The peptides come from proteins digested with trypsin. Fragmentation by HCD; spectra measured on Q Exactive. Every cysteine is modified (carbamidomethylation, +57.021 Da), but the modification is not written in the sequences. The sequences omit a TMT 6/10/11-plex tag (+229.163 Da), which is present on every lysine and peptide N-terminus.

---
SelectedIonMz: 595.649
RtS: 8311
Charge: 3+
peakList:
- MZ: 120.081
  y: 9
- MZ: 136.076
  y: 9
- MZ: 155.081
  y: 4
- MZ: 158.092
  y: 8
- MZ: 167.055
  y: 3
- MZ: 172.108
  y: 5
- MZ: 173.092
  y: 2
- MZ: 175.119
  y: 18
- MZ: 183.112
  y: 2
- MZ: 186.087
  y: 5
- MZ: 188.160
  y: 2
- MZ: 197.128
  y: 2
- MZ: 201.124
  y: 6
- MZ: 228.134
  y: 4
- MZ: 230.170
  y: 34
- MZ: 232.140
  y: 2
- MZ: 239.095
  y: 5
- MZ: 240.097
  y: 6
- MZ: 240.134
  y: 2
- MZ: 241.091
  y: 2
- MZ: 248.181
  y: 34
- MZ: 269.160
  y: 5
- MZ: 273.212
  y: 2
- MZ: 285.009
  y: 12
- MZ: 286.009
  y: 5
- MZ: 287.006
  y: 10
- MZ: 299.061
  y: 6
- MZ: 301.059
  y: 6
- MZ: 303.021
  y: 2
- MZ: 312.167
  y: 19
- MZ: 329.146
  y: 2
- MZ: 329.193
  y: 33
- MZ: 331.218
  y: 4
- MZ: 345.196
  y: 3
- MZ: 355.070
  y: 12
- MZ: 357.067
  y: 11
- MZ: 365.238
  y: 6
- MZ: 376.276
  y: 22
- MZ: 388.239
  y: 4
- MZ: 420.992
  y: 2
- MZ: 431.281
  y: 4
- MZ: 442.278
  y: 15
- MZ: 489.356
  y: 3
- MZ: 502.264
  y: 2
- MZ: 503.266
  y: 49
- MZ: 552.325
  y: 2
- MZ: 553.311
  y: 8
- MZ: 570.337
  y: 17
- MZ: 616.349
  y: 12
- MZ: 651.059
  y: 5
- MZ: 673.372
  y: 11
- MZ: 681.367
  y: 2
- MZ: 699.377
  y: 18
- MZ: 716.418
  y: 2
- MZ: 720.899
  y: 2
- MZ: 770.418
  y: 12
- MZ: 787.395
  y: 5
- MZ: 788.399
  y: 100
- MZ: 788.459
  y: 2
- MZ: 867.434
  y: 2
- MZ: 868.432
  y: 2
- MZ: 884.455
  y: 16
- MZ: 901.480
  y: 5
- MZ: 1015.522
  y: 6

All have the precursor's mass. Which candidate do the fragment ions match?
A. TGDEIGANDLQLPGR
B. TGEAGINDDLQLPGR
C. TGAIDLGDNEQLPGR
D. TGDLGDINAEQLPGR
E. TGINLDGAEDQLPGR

D (TGDLGDINAEQLPGR). Counting the matched b and y ions gives 8 for A, 7 for B, 8 for C, 16 for D and 7 for E.

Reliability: 99%
Ions assigned:
m/z 788.399: b6
m/z 503.266: b3
m/z 230.170: tag ion
m/z 329.193: y3
m/z 312.167: y3-NH3
m/z 175.119: y1
m/z 699.377: y6
m/z 570.337: y5
m/z 884.455: y8
m/z 442.278: y4
m/z 770.418: y7
m/z 616.349: b4
m/z 673.372: b5
m/z 553.311: y5-NH3
m/z 158.092: y1-NH3
m/z 1015.522: b8
m/z 901.480: b7
m/z 186.087: NA internal
m/z 228.134: IN internal
m/z 331.218: b1
m/z 155.081: PG internal
m/z 388.239: b2
m/z 868.432: y8-NH3 isotope
m/z 867.434: y8-NH3
m/z 329.146: AEQ internal
m/z 232.140: y2
m/z 681.367: y6-H2O